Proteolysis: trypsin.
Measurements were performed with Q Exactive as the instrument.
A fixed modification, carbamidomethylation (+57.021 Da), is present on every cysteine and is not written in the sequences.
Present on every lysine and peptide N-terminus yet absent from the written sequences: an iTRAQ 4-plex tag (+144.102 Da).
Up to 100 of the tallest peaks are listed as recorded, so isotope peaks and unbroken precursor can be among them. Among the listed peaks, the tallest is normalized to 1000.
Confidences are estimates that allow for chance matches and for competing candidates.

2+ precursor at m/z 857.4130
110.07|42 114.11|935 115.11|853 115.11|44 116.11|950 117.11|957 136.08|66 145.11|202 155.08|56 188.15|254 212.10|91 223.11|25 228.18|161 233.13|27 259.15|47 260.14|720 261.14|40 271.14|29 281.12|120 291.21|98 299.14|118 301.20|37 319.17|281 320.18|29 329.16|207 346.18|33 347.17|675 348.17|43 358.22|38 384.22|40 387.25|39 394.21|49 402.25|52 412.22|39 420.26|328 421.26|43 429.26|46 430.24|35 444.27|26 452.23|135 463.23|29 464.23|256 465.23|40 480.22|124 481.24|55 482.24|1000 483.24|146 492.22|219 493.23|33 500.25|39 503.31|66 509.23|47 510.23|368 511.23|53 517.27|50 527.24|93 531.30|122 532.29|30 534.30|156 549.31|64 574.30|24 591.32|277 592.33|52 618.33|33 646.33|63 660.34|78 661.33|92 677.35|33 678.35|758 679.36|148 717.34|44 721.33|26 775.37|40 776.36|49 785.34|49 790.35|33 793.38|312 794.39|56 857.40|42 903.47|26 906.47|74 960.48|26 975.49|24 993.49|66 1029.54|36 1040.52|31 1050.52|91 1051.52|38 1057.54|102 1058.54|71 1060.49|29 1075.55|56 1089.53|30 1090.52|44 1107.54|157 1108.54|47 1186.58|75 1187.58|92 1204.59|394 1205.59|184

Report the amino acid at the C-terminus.
Glutamate, i.e. E.

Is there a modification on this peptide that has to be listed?
No, there is none to report.

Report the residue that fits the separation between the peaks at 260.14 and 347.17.
With a residue mass of 87.03, serine (S) matches the gap of 87.03.

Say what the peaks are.
420.26 y2 +KE, 534.30 y3 +N, 591.32 y4 +G, 678.35 y5 +S, 793.38 y6 +D, 906.47 y7 +I, 993.49 y8 +S, 1050.52 y9 +G, 1107.54 y10 +G, 1204.59 y11 +P, 260.14 b1 +D, 347.17 b2 +S, 510.23 b3 +Y, 721.33 b6 +PGG, 402.25 y2-H2O, 517.27 y3-NH3, 574.30 y4-NH3, 660.34 y5-H2O, 661.33 y5-NH3, 775.37 y6-H2O, 776.36 y6-NH3, 975.49 y8-H2O, 1089.53 y10-H2O, 1090.52 y10-NH3, 1186.58 y11-H2O, 1187.58 y11-NH3, 329.16 b2-H2O, 492.22 b3-H2O, 790.35 b7-H2O, 319.17 a2, 482.24 a3, 155.08 PG internal, 212.10 PGG internal, 299.14 PGGS internal, 387.25 NK internal, 412.22 PGGSI internal, 444.27 GNK internal, 527.24 PGGSID internal, 531.30 SGNK internal, 136.08 Y immonium, 145.11 cleaved tag, 114.11 reporter, 115.11 reporter, 115.11 reporter, 116.11 reporter, 117.11 reporter, 261.14 b1 isotope, 320.18 a2 isotope, 348.17 b2 isotope, 421.26 y2 isotope, 483.24 a3 isotope, 493.23 b3-H2O isotope, 511.23 b3 isotope, 592.33 y4 isotope, 679.36 y5 isotope, 794.39 y6 isotope, 1051.52 y9 isotope, 1108.54 y10 isotope, 1205.59 y11 isotope

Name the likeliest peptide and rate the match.
DSYPGGSIDSGNKE [secure]

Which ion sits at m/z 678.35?
mz=678.35; ion=y5; description=the last 5 residues (SGNKE), charge 1+

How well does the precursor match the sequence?
The m/z should be 857.4121 in theory, so the error is +1.0 ppm.

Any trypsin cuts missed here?
The peptide has 1, after K13.

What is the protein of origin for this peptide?
Disintegrin and metalloproteinase domain-containing protein 2 (Adam2, Q60718), residues 652 to 665.